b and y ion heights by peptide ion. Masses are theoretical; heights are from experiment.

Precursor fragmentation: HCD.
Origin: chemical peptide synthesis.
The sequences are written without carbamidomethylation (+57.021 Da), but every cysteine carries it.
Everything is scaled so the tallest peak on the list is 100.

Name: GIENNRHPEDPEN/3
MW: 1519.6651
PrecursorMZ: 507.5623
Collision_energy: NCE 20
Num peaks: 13
133.06 24 y1
171.11 1 b2
359.16 1 y3
411.20 1 b7²⁺
524.25 1 b9²⁺
581.77 17 b10²⁺
630.29 11 b11²⁺
675.79 1 y11²⁺
684.34 1 b6
694.81 100 b12²⁺
821.40 1 b7
1047.50 1 b9
1162.52 1 b10

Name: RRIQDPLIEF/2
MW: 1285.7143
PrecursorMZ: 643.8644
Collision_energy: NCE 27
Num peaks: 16
166.09 4 y1
295.13 3 y2
313.21 1 b2
335.19 27 b5²⁺
383.72 1 b6²⁺
408.21 5 y3
440.26 8 b7²⁺
496.80 16 b8²⁺
554.35 2 b4
561.32 32 b9²⁺
618.35 70 y5
669.38 100 b5
733.38 1 y6
879.52 1 b7
974.52 1 y8
992.60 2 b8

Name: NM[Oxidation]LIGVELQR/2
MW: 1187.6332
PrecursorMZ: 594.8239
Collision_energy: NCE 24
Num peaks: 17
175.12 3 y1
262.09 56 b2
303.18 3 y2
375.17 48 b3
407.74 1 y7²⁺
416.26 5 y3
464.28 1 y8²⁺
488.25 21 b4
537.80 3 y9²⁺
545.30 19 y4
644.37 10 y5
701.39 100 y6
773.39 2 b7
814.48 51 y7
886.47 1 b8
927.56 47 y8
1014.53 1 b9

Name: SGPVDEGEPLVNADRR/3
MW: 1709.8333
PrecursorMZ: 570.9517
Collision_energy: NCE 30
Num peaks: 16
145.06 3 b2
166.11 5 y2²⁺
175.12 3 y1
242.11 10 b3
331.22 9 y2
341.18 3 b4
456.21 1 b5
470.77 13 y8²⁺
517.28 1 y4
535.29 1 y9²⁺
563.80 28 y10²⁺
628.32 32 y11²⁺
685.84 100 y12²⁺
735.37 37 y13²⁺
783.90 11 y14²⁺
812.41 1 y15²⁺

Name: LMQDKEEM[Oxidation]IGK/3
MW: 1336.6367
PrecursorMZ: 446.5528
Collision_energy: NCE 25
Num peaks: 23
147.11 3 y1
204.13 8 y2
245.13 13 b2
317.22 3 y3
361.67 1 y6²⁺
373.19 1 b3
425.72 3 y7²⁺
437.70 1 b7²⁺
464.25 3 y4
483.23 14 y8²⁺
488.22 1 b4
511.22 1 b8²⁺
547.26 68 y9²⁺
567.76 1 b9²⁺
593.30 3 y5
596.27 2 b10²⁺
612.78 100 y10²⁺
722.34 4 y6
745.35 1 b6
850.43 3 y7
965.46 3 y8
1021.43 1 b8
1093.52 1 y9

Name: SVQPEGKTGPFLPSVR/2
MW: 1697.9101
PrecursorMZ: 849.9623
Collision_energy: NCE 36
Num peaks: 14
175.12 24 y1
187.11 27 b2
315.17 8 b3
412.22 13 b4
458.27 67 y4
571.36 8 y5
579.84 12 y11²⁺
692.88 43 y13²⁺
815.48 44 y7
872.50 68 y8
973.55 100 y9
1158.66 41 y11
1287.71 9 y12
1384.76 76 y13

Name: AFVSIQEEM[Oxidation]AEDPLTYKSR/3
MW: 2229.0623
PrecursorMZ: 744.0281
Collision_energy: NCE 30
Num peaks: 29
175.12 6 y1
219.11 69 b2
262.15 9 y2
318.18 14 b3
327.68 1 y5²⁺
390.25 9 y3
405.21 8 b4
432.75 18 y7²⁺
490.26 1 y8²⁺
518.30 1 b5
553.31 12 y4
554.79 2 y9²⁺
590.30 5 y10²⁺
654.36 17 y5
663.82 8 y11²⁺
728.34 13 y12²⁺
767.44 4 y6
792.86 15 y13²⁺
856.89 28 y14²⁺
864.49 100 y7
913.44 13 y15²⁺
956.95 43 y16²⁺
979.52 23 y8
1006.49 22 y17²⁺
1108.56 12 y9
1179.60 14 y10
1326.64 7 y11
1455.68 5 y12
1584.72 2 y13

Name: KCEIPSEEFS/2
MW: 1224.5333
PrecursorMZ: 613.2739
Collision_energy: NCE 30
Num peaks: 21
106.05 10 y1
253.12 44 y2
289.13 5 b2
314.66 2 b5²⁺
358.18 1 b6²⁺
382.16 2 y3
418.18 6 b3
422.70 3 b7²⁺
487.22 7 b8²⁺
511.20 1 y4
531.26 65 b4
560.75 2 b9²⁺
598.24 1 y5
628.31 5 b5
695.29 31 y6
715.34 10 b6
808.37 2 y7
844.39 33 b7
937.41 1 y8
973.43 100 b8
1120.50 4 b9

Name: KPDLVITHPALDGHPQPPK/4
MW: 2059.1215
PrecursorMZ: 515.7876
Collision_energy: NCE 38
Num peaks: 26
147.11 28 y1
171.11 6 y3²⁺
226.15 14 b2
244.17 26 y2
283.67 10 y5²⁺
341.22 100 y3
352.20 6 y6²⁺
386.21 4 y11³⁺
452.77 6 b8²⁺
454.27 4 b4
494.76 7 y9²⁺
530.28 8 y10²⁺
531.29 9 b15³⁺
553.33 7 b5
566.33 18 y5
573.98 5 b16³⁺
578.81 13 y11²⁺
679.38 4 b13²⁺
747.91 4 b14²⁺
760.41 4 y7
767.47 11 b7
796.43 5 b15²⁺
875.44 5 y8
904.53 7 b8
988.52 5 y9
1156.61 7 y11

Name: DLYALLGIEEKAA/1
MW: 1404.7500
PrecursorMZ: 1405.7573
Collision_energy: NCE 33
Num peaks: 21
229.12 7 b2
289.19 14 y3
392.18 47 b3
418.23 8 y4
463.22 100 b4
547.27 12 y5
576.30 64 b5
660.36 7 y6
689.39 19 b6
717.38 24 y7
746.41 51 b7
830.46 13 y8
859.49 11 b8
943.55 7 y9
988.53 4 b9
1014.58 4 y10
1117.58 1 b10
1177.65 1 y11
1245.67 1 b11
1290.73 1 y12
1316.71 13 b12

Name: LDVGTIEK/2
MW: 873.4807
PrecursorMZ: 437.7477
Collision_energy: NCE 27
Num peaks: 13
147.11 6 y1
229.12 55 b2
276.16 13 y2
323.69 3 y6²⁺
328.19 2 b3
385.21 1 b4
389.24 7 y3
486.26 2 b5
490.29 7 y4
547.31 60 y5
646.38 100 y6
728.38 1 b7
761.40 77 y7

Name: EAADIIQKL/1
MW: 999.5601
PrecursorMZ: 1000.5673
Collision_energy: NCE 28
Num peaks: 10
260.20 26 y2
387.15 53 b4
388.26 41 y3
500.24 100 b5
501.34 40 y4
613.32 53 b6
614.42 28 y5
741.38 24 b7
800.49 10 y7
869.47 15 b8